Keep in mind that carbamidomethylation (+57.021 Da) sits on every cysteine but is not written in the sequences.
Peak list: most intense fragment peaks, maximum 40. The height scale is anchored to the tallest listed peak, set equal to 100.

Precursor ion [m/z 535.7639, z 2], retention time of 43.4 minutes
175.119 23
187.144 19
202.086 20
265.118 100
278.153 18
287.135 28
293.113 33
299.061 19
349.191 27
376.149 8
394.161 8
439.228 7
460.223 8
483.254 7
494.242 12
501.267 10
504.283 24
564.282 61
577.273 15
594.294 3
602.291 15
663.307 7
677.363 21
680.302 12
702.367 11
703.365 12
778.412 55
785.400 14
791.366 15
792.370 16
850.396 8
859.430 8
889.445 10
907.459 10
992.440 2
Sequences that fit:
* YETISQAMK (prob. 99%)
Mods: none
Chemical formula: C46H75N11O16S
Calculated monoisotopic mass: 1069.5114 Da
Precursor error: +1.7 ppm
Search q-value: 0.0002
Precursor neutral mass: 1069.513 Da
Cleavage: one end was not made by the enzyme
Order taken from the database: S5-Q6, M8-K9
Marked peaks:
265.118	a2
278.153	y2
287.135	int. SQA
293.113	b2
349.191	y3
376.149	b3-H2O
394.161	b3
460.223	y4-NH3
564.282	y5
677.363	y6
778.412	y7
889.445	y8-H2O
907.459	y8

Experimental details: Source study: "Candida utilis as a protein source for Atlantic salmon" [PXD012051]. Species: Salmo salar. Conditions of this sample: material: blood plasma. The sample was digested using trypsin. MS used: Q Exactive.